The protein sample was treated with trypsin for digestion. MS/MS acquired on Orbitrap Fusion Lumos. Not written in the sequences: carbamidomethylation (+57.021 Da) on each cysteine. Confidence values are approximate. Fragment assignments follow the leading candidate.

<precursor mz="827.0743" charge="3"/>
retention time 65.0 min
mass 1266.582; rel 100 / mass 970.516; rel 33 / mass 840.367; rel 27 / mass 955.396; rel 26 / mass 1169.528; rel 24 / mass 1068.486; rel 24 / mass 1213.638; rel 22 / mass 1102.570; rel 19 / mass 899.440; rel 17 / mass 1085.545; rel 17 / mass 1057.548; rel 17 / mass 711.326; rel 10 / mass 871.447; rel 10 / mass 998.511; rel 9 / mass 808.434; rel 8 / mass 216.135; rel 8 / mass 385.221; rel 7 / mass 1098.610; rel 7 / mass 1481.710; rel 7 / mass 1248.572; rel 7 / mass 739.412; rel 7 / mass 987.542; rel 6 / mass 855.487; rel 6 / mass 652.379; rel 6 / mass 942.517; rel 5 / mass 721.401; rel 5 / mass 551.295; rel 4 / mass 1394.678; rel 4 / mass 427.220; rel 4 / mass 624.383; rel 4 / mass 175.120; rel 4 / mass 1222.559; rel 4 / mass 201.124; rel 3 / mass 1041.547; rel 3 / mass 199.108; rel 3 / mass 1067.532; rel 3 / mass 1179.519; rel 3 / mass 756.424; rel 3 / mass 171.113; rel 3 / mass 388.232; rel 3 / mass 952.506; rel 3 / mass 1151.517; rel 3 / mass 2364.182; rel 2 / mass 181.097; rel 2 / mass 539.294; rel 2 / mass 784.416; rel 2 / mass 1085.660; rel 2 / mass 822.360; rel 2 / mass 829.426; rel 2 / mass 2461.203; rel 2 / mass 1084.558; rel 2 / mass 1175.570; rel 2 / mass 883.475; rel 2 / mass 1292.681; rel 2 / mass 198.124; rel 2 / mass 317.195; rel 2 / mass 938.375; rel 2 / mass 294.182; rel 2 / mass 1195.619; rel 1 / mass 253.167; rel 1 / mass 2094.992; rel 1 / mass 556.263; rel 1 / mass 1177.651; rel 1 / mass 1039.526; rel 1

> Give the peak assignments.
175.120 → y1 +R
317.195 → y3 +AA
388.232 → y4 +A
551.295 → y5 +Y
711.326 → y6 +C
840.367 → y7 +E
955.396 → y8 +D
1068.486 → y9 +L
1169.528 → y10 +T
1266.582 → y11 +P
1394.678 → y12 +K
1481.710 → y13 +S
2094.992 → y19
2364.182 → y21 +IR
385.221 → b3 +DIR
539.294 → b5 +PG
652.379 → b6 +I
739.412 → b7 +S
899.440 → b8 +C
998.511 → b9 +V
1085.545 → b10 +S
1213.638 → b11 +K
822.360 → y7-H2O
938.375 → y8-NH3
1151.517 → y10-H2O
1248.572 → y11-H2O
721.401 → b7-H2O
1067.532 → b10-H2O
1195.619 → b11-H2O
1292.681 → b12-H2O
201.124 → a2
624.383 → a6
871.447 → a8
970.516 → a9
1057.548 → a10
171.113 → int. GI
181.097 → int. PT-H2O
198.124 → int. SK-H2O
199.108 → int. PT
216.135 → int. SK
427.220 → int. PTLD
556.263 → int. PTLDE

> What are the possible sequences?
DIRPGISCVSKPTLDECYAAAR (prob. 0.99)